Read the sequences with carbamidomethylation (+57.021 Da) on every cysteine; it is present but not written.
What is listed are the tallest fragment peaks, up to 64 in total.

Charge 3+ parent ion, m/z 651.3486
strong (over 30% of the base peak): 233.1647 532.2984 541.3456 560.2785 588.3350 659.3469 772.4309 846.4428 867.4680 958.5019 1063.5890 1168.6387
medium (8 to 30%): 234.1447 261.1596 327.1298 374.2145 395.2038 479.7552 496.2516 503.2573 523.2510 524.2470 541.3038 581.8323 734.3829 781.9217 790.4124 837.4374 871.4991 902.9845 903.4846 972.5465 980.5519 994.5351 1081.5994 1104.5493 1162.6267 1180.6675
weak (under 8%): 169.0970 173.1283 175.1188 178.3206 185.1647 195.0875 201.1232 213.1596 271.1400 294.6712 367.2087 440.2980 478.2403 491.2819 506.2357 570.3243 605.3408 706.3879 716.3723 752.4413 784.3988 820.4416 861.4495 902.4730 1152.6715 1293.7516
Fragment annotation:
233.16	a2
588.34	y6
1168.64	y12
958.50	y10
846.44	y17(2+)
261.16	b2
903.48	y18(2+) isotope
837.44	y17-18(2+)
790.41	y8
479.76	y10(2+)
994.54	b9
902.98	y18(2+)
234.14	y2
1162.63	b11
861.45	y9
294.67	y6(2+)
784.40	b7
491.28	y5
570.32	y6-18
Suggested sequence: FLE[Methyl]SVGHPLPAMAPGSLSK, probability 30%

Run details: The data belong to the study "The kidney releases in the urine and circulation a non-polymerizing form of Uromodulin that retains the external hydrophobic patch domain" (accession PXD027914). Conditions of this sample: organism: Homo sapiens; method: Orbitrap Fusion Lumos, trypsin digest, EThcD. Protease: trypsin. The method of fragmentation was HCD.